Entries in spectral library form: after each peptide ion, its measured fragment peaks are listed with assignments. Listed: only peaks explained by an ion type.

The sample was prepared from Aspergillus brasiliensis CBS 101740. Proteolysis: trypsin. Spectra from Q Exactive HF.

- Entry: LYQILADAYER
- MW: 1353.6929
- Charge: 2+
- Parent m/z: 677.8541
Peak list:
101.071: 54 [Q immonium]; 136.075: 100 [Y immonium];
175.119: 50 [y1]; 249.160: 55 [a2];
277.153: 32 [b2]; 292.131: 28 [int. YQ];
405.212: 71 [b3]; 538.257: 58 [y4];
724.320: 64 [y6]; 837.405: 92 [y7];
950.495: 75 [y8]
//
Match confidence: secure, 99%

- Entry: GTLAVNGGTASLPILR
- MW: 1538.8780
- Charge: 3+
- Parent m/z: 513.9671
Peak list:
131.082: 10 [a2]; 141.066: 8 [b2-H2O];
159.076: 12 [b2]; 175.118: 25 [y1];
183.149: 9 [int. LP-CO]; 211.144: 12 [int. LP];
249.673: 21 [y4 2+]; 254.150: 29 [b3-H2O];
271.173: 9 [y2-NH3]; 272.165: 11 [b3];
288.203: 9 [y2]; 343.199: 11 [b4];
401.288: 13 [y3]; 481.314: 7 [y4-NH3];
498.340: 100 [y4]; 611.421: 9 [y5];
698.452: 32 [y6]; 769.494: 11 [y7]
//
Match confidence: secure, 99%